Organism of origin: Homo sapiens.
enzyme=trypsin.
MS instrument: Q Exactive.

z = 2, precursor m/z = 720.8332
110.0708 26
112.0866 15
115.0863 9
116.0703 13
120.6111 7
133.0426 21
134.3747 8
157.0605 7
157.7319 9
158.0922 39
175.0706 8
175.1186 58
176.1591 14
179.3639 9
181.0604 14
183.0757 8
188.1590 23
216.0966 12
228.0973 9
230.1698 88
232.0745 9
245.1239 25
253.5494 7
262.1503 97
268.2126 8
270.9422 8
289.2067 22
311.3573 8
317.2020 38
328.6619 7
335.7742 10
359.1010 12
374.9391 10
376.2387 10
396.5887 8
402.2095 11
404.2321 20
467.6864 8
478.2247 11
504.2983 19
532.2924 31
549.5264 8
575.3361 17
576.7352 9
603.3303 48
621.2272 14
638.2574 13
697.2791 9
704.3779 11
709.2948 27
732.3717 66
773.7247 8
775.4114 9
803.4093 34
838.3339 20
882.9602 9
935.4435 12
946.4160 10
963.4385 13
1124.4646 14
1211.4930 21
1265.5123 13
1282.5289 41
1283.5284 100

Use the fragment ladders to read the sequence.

Given a precursor m/z of 720.8332 and a charge of 2+, the neutral mass equals 1439.652 Da.

y ladder from the C-terminus, baseline water + proton = 19.018:
y1 175.1186: +156.1008 = R
y2 262.1503: +87.0317 = S
y4 478.2247: +216.0744 = possibly D + T, or E + S
y5 638.2574: +160.0327 = C(+57.02)
y6 709.2948: +71.0374 = A
y7 838.3339: +129.0391 = E
y 1124.4646: +286.1307 = unidentified residues
Intact peptide (MH+) less the final y ion: 316.19 = S with the terminal +229.16

b series, reading in from the N-terminus, initial value a proton (1.007):
b1 317.2020: +316.1947 = S with the terminal +229.16
b2 404.2321: +87.0301 = S
b3 532.2924: +128.0603 = Q
b4 603.3303: +71.0379 = A
b5 732.3717: +129.0414 = E
b6 803.4093: +71.0376 = A
b7 963.4385: +160.0292 = C(+57.02)

Partial sequence: [+229.1629]-SSQAEAC[+57.0215][216.0744]SR.

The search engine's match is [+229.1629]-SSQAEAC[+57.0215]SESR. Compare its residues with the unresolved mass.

The gap of 216.0744 is SE, calculated 216.075.
Whole peptide: calculated 1439.651 Da, measured 1439.652.

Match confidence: 99%
Peak assignments:
112.0866 → imm. R-NH3
133.0426 → imm. C(cam)
158.0922 → y1-NH3
175.1186 → y1
216.0966 → int SQ
230.1698 → cleaved tag
232.0745 → int AC[+57.0215]
245.1239 → y2-NH3
262.1503 → y2
289.2067 → a1
317.2020 → b1
376.2387 → a2
404.2321 → b2
478.2247 → y4
504.2983 → a3
532.2924 → b3
575.3361 → a4
603.3303 → b4
621.2272 → y5-NH3
638.2574 → y5
704.3779 → a5
709.2948 → y6
732.3717 → b5
775.4114 → a6
803.4093 → b6
838.3339 → y7
935.4435 → a7
946.4160 → b7-NH3
963.4385 → b7
1124.4646 → y10